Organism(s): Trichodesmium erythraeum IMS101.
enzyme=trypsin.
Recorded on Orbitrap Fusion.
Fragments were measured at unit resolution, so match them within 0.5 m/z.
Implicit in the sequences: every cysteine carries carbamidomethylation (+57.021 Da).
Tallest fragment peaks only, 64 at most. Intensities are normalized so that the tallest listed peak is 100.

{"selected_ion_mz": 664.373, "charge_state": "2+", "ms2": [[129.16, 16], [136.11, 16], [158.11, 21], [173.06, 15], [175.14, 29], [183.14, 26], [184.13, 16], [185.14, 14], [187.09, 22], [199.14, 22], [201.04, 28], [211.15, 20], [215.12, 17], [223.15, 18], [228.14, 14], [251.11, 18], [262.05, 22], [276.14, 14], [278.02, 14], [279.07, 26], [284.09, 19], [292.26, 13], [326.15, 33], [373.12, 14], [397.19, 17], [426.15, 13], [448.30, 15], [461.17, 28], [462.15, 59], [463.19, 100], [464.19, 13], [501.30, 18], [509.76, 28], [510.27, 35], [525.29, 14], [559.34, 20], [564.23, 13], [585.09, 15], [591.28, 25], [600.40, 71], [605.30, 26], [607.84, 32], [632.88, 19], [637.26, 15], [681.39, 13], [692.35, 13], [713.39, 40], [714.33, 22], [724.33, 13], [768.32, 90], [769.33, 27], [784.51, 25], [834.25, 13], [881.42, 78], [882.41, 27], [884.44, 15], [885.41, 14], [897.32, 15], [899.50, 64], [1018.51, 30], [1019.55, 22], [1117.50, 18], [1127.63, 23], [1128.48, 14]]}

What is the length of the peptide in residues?
Its length is 11 residues.

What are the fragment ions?
y1+ +R 175.14, y2+ +S 262.05, y5+ +ETI 605.30, y6+ +Y 768.32, y7+ +L 881.42, y8+ +H 1018.51, y8++ 509.76, y9+ +V 1117.50, y9++ 559.34, y10++ +P 607.84, b2+ +LP 211.15, y1-NH3+ 158.11, b3-H2O+ 292.26, a2+ 183.14, immonium Y 136.11, y6+ iso1 769.33, y7+ iso1 882.41, y8+ iso1 1019.55

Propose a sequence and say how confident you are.
LPVHLYETISR
Match confidence: very strong, 99%

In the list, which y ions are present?
y1, y2, y5, y6, y7, y8, y9 and y10.

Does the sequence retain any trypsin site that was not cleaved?
It has none.

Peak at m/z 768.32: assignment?
It is y6+ at m/z 768.32: the last 6 residues (YETISR), charge 1+.